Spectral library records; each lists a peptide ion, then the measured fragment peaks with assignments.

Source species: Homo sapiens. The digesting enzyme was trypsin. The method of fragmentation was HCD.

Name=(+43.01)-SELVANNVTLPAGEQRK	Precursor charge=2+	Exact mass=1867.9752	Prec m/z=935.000
m/e          Height       annotation
129.103      14           y1-18
147.113      8            y1
199.072      9
217.083      9
242.078      43           b2-18
258.146      11
260.088      20           b2
275.173      7
320.173      11
338.183      16
341.220      24
345.178      21           a3
373.173      100          b3
399.201      8            VANN internal
431.275      7            y3
472.241      50           b4
495.263      9
496.267      14
524.262      20
543.280      9            b5
585.252      8
637.348      14
657.329      14           b6
768.403      14           y7-17
771.368      8            b7
785.429      94           y7
863.417      8
870.436      8            b8
878.496      7
898.513      33           y8
999.560      68           y9
1098.628     31           y10
1212.671     24           y11
1232.638     9
1269.675     8
1326.719     33           y12
1345.714     13
1380.726     13           y13-17
1397.752     75           y13
1496.823     22           y14
How sure: 0.98

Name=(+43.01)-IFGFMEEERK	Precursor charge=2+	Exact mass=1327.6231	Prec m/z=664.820
m/e          Height       annotation
104.053      6            Imm-M
110.072      26
120.081      68           Imm-F
129.103      100          a1
130.087      5            y1-17
147.113      7            y1
155.082      10
157.098      34           b1
177.102      5            FG-28 internal
205.097      5            FG internal
209.103      11
212.103      10
226.155      4
233.165      10
254.150      4
261.160      5
283.141      6
284.172      5
297.192      5
303.214      8            y2
304.166      14           b2
318.180      5
352.165      6            FGF internal
361.188      12           b3
432.258      11           y3
492.267      4
513.237      7            y8^2+
561.301      10           y4
586.773      10           y9^2+
690.342      16           y5
693.287      6
807.408      8
821.382      24           y6
823.367      4
897.380      8            b7
968.450      10           y7
1025.473     28           y8
1027.461     4
1044.435     5
1172.541     21           y9
How sure: 0.99

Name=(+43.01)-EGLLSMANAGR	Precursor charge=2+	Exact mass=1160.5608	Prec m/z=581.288
m/e          Height       annotation
183.149      7
187.071      4
211.144      6
217.133      3
230.076      58           b2
232.139      3            y2
280.240      3
300.155      3
303.176      4            y3
315.165      30           a3
318.251      4
343.160      45           b3
417.218      9            y4
456.241      5            b4
470.296      3
488.256      25           y5
525.265      4            b5-18
545.365      3
548.839      3
619.296      25           y6
635.490      4
673.424      4
688.319      3            y7-18
689.304      4            y7-17
706.328      100          y7
724.427      3
801.402      4            y8-18
802.461      4
819.411      70           y8
839.450      4
900.507      3
910.592      3
939.561      8
952.541      7
989.516      19           y10
1003.559     6
1015.597     4
1023.663     6
1031.541     3
1065.623     3
How sure: 0.99